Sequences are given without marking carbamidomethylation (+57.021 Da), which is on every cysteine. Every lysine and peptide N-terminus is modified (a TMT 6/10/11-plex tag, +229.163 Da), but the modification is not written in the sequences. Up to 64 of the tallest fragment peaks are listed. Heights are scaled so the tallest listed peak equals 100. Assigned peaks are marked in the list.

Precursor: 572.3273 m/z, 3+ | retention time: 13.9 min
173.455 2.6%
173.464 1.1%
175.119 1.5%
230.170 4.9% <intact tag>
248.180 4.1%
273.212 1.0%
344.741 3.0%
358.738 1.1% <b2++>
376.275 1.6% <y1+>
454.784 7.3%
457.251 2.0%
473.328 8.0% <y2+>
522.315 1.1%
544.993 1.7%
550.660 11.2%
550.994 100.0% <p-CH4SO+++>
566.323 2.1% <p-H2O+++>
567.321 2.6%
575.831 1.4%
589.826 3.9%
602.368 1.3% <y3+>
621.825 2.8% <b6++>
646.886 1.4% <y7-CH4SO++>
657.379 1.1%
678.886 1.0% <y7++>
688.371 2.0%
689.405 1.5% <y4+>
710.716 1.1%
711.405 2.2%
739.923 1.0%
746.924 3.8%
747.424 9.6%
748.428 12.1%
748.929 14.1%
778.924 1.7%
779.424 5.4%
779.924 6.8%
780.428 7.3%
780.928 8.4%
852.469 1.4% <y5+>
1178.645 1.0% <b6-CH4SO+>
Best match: EKM[Oxidation]YSEPK, probability 90%
Modified residues: oxidation on M3
Chemical formula: C68[13C]12H130N13[15N]3O22S
Precursor error: +1.2 ppm
Matched intensity: 51%
Protein: A-kinase anchor protein 3 (AKAP3, O75969)
Position in protein: 432-439
Precursor neutral mass: 1713.960 Da
Stretches of unproven order: none

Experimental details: Organism of origin: Homo sapiens. Sample conditions: material: sperm from semen; clinical group: normal. Digestion protease: trypsin. The mass spectrometer used was Orbitrap Fusion, with HCD as the fragmentation method.